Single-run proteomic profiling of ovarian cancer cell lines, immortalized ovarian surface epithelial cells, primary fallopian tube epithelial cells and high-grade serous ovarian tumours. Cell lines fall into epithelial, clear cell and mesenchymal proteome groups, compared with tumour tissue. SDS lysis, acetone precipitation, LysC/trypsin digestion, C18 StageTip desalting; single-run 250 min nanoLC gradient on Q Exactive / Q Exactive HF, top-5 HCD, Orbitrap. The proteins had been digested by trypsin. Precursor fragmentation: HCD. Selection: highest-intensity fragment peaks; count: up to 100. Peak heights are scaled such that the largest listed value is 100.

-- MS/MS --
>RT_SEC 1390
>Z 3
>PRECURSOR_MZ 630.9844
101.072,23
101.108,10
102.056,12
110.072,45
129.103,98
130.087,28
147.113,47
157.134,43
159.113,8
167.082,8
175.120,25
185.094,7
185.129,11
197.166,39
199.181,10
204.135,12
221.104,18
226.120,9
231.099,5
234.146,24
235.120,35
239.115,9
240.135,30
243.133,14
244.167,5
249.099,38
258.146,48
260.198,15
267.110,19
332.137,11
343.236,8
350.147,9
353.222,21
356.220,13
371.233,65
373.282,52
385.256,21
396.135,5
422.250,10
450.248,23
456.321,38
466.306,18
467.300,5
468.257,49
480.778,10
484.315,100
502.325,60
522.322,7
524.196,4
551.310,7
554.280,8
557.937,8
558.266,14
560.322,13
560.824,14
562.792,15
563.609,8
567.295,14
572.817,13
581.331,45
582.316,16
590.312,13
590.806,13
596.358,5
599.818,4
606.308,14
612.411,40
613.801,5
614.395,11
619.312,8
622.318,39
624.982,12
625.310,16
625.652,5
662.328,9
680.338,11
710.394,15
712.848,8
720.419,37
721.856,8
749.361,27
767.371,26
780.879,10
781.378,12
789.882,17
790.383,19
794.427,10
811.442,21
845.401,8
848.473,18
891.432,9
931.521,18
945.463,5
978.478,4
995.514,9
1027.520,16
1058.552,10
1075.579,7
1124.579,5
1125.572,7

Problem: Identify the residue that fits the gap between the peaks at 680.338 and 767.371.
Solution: Peak-to-peak difference 87.033; matches serine (S), residue mass 87.032.

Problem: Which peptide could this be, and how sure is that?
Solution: {"ALQHTESPSETNKPHSK": "secure"}

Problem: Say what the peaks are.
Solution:
Imm-Q	101.072
Imm-K	101.108
Imm-E	102.056
Imm-H	110.072
y1-H2O	129.103
y1-NH3	130.087
y1	147.113
a2	157.134
b2	185.129
y4-NH3(2+)	226.120
y2	234.146
a4	422.250
b4	450.248
y4	468.257
y10-NH3(2+)	554.280
y10(2+)	562.792
y5	596.358
y11(2+)	606.308
prec-H2O(3+)	624.982
prec-NH3(3+)	625.310
b6-H2O	662.328
b6	680.338
y6	710.394
b7-H2O	749.361
b7	767.371
y14-H2O(2+)	780.879
y14-H2O(2+) iso1	781.378
y14(2+)	789.882
y14(2+) iso1	790.383
y7-NH3	794.427
y7	811.442
y15-NH3(2+)	845.401
y9	1027.520
y10	1124.579

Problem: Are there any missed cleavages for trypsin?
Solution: It has none.